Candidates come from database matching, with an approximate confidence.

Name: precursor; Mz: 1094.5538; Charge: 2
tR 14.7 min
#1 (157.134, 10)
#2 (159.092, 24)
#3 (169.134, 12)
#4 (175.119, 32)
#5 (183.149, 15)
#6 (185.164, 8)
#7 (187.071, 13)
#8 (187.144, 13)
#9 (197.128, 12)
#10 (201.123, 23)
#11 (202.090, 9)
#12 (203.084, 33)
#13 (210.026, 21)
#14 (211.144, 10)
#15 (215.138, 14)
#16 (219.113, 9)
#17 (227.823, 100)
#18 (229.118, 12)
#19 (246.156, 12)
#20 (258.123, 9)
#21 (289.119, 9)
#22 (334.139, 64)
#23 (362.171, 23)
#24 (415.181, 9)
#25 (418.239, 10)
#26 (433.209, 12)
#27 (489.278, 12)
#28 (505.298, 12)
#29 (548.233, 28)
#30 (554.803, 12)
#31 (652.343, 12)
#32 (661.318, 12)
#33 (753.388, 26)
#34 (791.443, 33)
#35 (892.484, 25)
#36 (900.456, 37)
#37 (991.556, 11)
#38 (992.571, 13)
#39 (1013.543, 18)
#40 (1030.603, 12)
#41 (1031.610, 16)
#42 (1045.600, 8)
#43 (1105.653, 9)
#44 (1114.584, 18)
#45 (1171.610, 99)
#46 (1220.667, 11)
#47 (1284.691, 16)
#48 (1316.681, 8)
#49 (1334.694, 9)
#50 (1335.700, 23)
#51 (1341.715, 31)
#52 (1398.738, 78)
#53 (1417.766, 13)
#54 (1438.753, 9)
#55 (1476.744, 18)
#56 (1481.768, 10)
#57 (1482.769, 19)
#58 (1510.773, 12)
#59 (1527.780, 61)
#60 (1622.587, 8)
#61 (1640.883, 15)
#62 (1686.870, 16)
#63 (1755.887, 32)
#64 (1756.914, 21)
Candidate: DAFVDIEGGIGTLFTYSGVAR
Probability: 0.99
Competing matches: none in contention
Modifications: none
Chemical formula: C99H150N24O32
Error: +3.8 ppm
Bond coverage: 17 of 20
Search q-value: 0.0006
Order taken from the database: D1-A2, S17-V19
Matched peaks:
1171.610 → y11
1398.738 → y14
334.139 → b3
1527.780 → y15
900.456 → y8
1755.887 → y17
175.119 → y1
1341.715 → y13
548.233 → b5
753.388 → y7
201.123 → int. DI-CO
362.171 → int. FVD
1013.543 → y9
1114.584 → y10
1284.691 → y12
215.138 → int. TL
187.144 → int. TL-CO
187.071 → b2
246.156 → y2
489.278 → y5
433.209 → b4
197.128 → int. TL-H2O
652.343 → y6
229.118 → int. DI
661.318 → b6
219.113 → int. AF
415.181 → int. DIEG
Likely co-fragmented peptide: AWDEGFFDDLVTPYLGVSR, 2+, precursor 1094.02. Ions: b2 258.123, y4 418.239, y7 791.443, y8 892.484, y9 991.556, y12 1334.694, y13 1481.768

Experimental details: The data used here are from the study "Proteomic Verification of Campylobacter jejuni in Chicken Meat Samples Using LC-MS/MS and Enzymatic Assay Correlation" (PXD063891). Bacterial colonies isolated from retail chicken meat, screened with a chromogenic hippuricase assay for Campylobacter jejuni, were analysed by shotgun proteomics to verify species identity. Isolates with both positive and negative enzymatic results were included. Conditions of this sample: material: bacterial colonies isolated from retail chicken meat; medium: selective agar, microaerobic, 37 °C; extract: whole-cell lysate, in-gel trypsin digest. Digestion: trypsin. Tandem mass spectra were obtained on Orbitrap Exploris 240.